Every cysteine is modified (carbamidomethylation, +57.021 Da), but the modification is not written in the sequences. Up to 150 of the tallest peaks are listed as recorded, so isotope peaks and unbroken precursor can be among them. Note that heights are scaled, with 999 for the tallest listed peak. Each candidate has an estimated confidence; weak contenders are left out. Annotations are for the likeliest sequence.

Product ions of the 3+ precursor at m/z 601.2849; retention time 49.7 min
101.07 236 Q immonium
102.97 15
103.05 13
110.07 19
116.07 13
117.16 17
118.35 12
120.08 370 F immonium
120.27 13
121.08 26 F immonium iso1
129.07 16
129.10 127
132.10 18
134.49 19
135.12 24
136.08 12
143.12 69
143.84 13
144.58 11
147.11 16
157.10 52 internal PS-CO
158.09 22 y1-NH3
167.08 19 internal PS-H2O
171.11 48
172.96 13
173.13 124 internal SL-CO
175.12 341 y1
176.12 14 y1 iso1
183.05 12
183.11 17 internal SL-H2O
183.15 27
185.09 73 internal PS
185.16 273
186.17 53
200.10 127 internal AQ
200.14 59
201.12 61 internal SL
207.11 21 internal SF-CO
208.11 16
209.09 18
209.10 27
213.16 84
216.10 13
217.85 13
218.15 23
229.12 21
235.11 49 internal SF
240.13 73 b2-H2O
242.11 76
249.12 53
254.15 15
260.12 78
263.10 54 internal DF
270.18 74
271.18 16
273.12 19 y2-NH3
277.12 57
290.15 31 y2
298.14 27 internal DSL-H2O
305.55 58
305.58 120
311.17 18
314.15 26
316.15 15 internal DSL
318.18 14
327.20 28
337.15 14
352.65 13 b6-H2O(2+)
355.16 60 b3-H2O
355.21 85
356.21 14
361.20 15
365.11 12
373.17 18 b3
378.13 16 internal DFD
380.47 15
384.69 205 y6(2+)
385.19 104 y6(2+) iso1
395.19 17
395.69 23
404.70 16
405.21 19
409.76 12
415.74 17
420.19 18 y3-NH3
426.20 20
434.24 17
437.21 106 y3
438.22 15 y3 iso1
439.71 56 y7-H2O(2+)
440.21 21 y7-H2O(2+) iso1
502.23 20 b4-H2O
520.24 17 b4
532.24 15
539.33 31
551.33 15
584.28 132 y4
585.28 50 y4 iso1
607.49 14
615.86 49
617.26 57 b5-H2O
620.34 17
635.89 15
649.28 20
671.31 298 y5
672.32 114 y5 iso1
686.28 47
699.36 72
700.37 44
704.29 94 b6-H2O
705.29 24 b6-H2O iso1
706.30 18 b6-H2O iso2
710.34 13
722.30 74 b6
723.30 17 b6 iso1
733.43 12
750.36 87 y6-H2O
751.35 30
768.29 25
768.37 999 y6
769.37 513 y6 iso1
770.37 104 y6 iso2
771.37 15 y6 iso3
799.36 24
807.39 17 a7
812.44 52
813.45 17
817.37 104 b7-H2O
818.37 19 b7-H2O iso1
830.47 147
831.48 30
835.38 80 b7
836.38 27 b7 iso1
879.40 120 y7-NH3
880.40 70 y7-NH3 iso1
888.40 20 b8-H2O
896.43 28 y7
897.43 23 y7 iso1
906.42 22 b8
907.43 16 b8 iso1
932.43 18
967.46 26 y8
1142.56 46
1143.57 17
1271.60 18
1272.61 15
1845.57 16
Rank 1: EKDFDSLAQPSFFDR (99%)
Monoisotopic mass: 1800.8319 Da; Intensity explained: 66%; Bonds covered: 11 of 14; Protein match: Collagen alpha-2(VI) chain (Col6a2, Q02788); Protein's organism: Mus musculus; Measured neutral mass: 1800.833 Da; Order taken from the database: E1-D3, D5-S6

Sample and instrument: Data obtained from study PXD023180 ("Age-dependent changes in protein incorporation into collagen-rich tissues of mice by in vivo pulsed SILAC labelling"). The sample comes from Mus musculus. The sample: treatment: pulsed SILAC heavy lysine diet. enzyme=trypsin. Peptide fragmentation: HCD.